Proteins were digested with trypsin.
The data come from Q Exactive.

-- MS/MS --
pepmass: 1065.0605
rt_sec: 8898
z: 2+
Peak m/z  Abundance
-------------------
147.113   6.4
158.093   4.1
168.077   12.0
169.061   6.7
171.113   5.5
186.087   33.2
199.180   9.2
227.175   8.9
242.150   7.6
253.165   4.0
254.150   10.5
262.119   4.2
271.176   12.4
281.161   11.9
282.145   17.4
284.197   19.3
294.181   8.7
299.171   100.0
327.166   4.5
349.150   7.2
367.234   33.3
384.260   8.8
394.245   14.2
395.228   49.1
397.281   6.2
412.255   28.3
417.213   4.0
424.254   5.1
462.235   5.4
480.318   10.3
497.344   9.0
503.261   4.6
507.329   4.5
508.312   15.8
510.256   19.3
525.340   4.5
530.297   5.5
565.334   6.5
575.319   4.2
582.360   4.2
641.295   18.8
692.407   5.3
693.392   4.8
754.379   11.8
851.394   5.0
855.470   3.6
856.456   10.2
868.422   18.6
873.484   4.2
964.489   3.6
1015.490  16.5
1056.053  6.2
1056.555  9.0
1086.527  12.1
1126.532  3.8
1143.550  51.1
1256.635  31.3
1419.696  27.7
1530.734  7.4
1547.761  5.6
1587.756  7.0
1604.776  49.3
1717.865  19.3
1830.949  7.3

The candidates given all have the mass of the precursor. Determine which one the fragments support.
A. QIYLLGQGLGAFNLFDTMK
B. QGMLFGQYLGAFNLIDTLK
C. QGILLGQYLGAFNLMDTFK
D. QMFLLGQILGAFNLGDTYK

Option C.

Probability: 99%
Marked peaks: 299.171 b3 | 1143.550 y10 | 1604.776 y14 | 395.228 y3 | 186.087 b2 | 1256.635 y11 | 412.255 b4 | 1419.696 y12 | 284.197 int(GIL) | 1717.865 y15 | 510.256 y4 | 641.295 y5 | 868.422 y7 | 282.145 b3-NH3 | 1015.490 y8 | 508.312 b5-NH3 | 394.245 b4-H2O | 271.176 a3 | 1086.527 y9 | 168.077 b2-H2O | 281.161 b3-H2O | 754.379 y6 | 856.456 b8-NH3 | 199.180 int(IL-CO) | 497.344 a5 | 1056.555 precursor-NH3++ | 227.175 int(IL) | 384.260 a4 | 294.181 y2 | 242.150 int(LGA) | 1530.734 y13-NH3 | 1830.949 y16 | 349.150 int(GQY) | 1587.756 y14-NH3 | 169.061 b2-NH3 | 565.334 b6-NH3 | 147.113 y1 | 1056.053 precursor-H2O++ | 397.281 int(GILL) | 1547.761 y13 | 171.113 int(GI) | 462.235 int(LGQY) | 692.407 b7-H2O | 851.394 y7-NH3 | 693.392 b7-NH3 | 525.340 b5 | 507.329 b5-H2O | 873.484 b8 | 262.119 int(FN) | 582.360 b6 | 158.093 a2 | 1126.532 y10-NH3 | 855.470 b8-H2O